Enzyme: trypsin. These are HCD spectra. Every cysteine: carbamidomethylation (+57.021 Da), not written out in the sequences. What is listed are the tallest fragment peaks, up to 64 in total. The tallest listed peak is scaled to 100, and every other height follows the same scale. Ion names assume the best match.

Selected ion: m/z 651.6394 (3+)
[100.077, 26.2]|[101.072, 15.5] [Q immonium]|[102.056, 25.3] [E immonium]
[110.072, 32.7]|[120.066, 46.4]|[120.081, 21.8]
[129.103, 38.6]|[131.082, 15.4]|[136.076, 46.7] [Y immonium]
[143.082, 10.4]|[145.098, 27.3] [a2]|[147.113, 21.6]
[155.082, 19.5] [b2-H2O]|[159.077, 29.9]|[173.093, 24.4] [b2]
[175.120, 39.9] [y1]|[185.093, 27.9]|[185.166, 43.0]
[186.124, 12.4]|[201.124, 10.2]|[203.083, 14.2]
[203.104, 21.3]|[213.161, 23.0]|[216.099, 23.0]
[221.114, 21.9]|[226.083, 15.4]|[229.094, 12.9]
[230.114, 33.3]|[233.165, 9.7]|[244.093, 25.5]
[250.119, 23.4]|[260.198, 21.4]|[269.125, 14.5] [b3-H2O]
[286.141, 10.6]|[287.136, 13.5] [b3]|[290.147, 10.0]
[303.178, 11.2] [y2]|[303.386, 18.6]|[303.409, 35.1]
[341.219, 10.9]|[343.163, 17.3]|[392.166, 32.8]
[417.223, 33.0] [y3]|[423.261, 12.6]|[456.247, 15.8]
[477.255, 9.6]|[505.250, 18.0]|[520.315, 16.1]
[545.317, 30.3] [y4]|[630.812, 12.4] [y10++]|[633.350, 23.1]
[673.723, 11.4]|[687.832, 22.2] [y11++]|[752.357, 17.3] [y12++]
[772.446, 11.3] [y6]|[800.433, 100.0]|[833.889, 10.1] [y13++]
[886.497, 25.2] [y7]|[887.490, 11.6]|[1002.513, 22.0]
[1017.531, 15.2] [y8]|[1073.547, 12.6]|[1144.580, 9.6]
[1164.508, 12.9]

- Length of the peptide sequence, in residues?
  The peptide is 16 residues long.

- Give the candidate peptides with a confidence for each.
  ATNYENNEMNNIKNQR
Confidence: firm, 99%

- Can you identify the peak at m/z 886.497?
  m/z 886.497 corresponds to y7, i.e. the last 7 residues (NNIKNQR), charge 1+.

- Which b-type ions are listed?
  b2 and b3.